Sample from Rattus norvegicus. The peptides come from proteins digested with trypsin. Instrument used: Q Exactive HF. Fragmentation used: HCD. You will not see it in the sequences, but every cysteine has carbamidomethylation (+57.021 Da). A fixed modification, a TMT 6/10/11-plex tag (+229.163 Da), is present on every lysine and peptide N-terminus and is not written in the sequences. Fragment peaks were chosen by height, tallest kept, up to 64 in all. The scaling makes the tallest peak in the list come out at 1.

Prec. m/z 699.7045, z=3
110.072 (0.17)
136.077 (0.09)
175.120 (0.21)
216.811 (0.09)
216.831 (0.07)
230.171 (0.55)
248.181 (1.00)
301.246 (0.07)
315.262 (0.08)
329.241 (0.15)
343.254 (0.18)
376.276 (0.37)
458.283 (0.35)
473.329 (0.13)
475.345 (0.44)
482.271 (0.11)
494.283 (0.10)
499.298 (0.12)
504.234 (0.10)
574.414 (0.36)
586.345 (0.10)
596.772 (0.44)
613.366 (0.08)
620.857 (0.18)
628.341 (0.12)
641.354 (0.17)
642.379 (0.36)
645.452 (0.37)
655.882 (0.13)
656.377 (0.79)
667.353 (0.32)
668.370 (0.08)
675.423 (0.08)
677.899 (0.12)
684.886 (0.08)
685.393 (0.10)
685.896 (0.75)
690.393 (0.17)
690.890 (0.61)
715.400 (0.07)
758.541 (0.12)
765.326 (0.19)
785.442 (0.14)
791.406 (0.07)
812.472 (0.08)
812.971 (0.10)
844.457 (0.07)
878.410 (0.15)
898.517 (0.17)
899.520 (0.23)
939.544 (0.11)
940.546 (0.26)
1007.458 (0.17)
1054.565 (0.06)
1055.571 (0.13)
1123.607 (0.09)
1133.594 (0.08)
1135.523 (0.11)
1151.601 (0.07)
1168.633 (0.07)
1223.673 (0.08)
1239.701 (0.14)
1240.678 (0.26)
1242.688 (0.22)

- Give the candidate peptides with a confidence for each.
  EM[+15.9949]SGDLEQGM[+15.9949]LAVVK, firm, 99%

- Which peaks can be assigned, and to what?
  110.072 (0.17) [none]
136.077 (0.09) [none]
175.120 (0.21) [none]
216.811 (0.09) [none]
216.831 (0.07) [none]
230.171 (0.55) [tag ion]
248.181 (1.00) [none]
301.246 (0.07) [none]
315.262 (0.08) [none]
329.241 (0.15) [none]
343.254 (0.18) [none]
376.276 (0.37) [y1]
458.283 (0.35) [none]
473.329 (0.13) [none]
475.345 (0.44) [y2]
482.271 (0.11) [none]
494.283 (0.10) [none]
499.298 (0.12) [none]
504.234 (0.10) [none]
574.414 (0.36) [y3]
586.345 (0.10) [none]
596.772 (0.44) [none]
613.366 (0.08) [none]
620.857 (0.18) [none]
628.341 (0.12) [none]
641.354 (0.17) [none]
642.379 (0.36) [none]
645.452 (0.37) [y4]
655.882 (0.13) [none]
656.377 (0.79) [none]
667.353 (0.32) [none]
668.370 (0.08) [none]
675.423 (0.08) [none]
677.899 (0.12) [none]
684.886 (0.08) [none]
685.393 (0.10) [none]
685.896 (0.75) [none]
690.393 (0.17) [none]
690.890 (0.61) [none]
715.400 (0.07) [y11-H2O++]
758.541 (0.12) [y5]
765.326 (0.19) [b5]
785.442 (0.14) [none]
791.406 (0.07) [none]
812.472 (0.08) [none]
812.971 (0.10) [none]
844.457 (0.07) [none]
878.410 (0.15) [b6]
898.517 (0.17) [none]
899.520 (0.23) [none]
939.544 (0.11) [none]
940.546 (0.26) [none]
1007.458 (0.17) [b7]
1054.565 (0.06) [none]
1055.571 (0.13) [none]
1123.607 (0.09) [none]
1133.594 (0.08) [none]
1135.523 (0.11) [b8]
1151.601 (0.07) [none]
1168.633 (0.07) [none]
1223.673 (0.08) [none]
1239.701 (0.14) [none]
1240.678 (0.26) [none]
1242.688 (0.22) [none]

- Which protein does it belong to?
  Annexin (Anxa11, F7FLB7), residues 514 to 528 (other genes whose proteins hold it: 1).

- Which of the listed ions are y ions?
  y1, y2, y3, y4 and y5.